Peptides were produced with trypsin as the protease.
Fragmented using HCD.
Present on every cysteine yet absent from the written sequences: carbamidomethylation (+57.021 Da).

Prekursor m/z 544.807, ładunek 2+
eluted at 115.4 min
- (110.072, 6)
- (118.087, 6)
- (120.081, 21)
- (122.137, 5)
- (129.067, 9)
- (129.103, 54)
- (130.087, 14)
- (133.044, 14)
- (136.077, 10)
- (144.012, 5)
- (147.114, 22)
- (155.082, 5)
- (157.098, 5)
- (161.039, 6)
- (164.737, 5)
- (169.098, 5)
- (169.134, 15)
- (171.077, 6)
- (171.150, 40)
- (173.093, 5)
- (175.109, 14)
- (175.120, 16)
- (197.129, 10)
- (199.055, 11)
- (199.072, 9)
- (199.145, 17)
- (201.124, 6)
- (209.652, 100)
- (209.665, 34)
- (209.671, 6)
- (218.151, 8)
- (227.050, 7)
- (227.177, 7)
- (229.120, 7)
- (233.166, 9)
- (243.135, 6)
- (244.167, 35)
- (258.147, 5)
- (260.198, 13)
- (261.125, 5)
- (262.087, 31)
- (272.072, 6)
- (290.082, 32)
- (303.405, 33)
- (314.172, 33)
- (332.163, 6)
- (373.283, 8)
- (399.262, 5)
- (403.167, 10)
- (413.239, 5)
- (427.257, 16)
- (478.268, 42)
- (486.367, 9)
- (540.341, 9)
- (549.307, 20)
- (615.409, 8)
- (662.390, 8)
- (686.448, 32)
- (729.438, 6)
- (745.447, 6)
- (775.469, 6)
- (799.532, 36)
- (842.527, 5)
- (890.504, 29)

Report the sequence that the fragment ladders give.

From precursor m/z 544.807 and charge 2+, the neutral mass comes to 1087.599 Da.

Series: y; read from: C-terminus; start: water plus a proton (19.018):
y1 147.114: +128.096 = K
y2 260.198: +113.084 = L/I
y3 373.283: +113.085 = L/I
y4 486.367: +113.084 = L/I
y5 615.409: +129.042 = E
y6 686.448: +71.039 = A
y7 799.532: +113.084 = L/I
Delta (MH+ - last y): 289.07 = tentatively C(+57.02) + E, order unknown

b series | from N-terminus | start H+ (1.007):
b2 290.082: +289.075 = tentatively C(+57.02) + E, order unknown
b3 403.167: +113.085 = L/I

The steps fix [289.075]LAELLLK, where a mass stands for residues that they leave open. Any L could be I.

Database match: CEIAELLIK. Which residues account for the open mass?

289.075 Da is C(+57.02)E, whose residues add up to 289.073.
Total: 1087.595 Da calculated, 1087.599 Da from the precursor.

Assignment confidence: very high
Assigned peaks: 147.11 y1; 260.20 y2; 373.28 y3; 486.37 y4; 615.41 y5; 686.45 y6; 799.53 y7; 290.08 b2; 403.17 b3; 129.10 y1-H2O; 130.09 y1-NH3; 272.07 b2-H2O; 133.04 a1; 262.09 a2
Likely interfering peptide: VVDLLAPYAK, charge 2, m/z 544.83; its peaks: 199.15 b2; 218.15 y2; 314.17 b3; 427.26 b4; 478.27 y4; 540.34 b5; 549.31 y5; 662.39 y6; 890.50 y8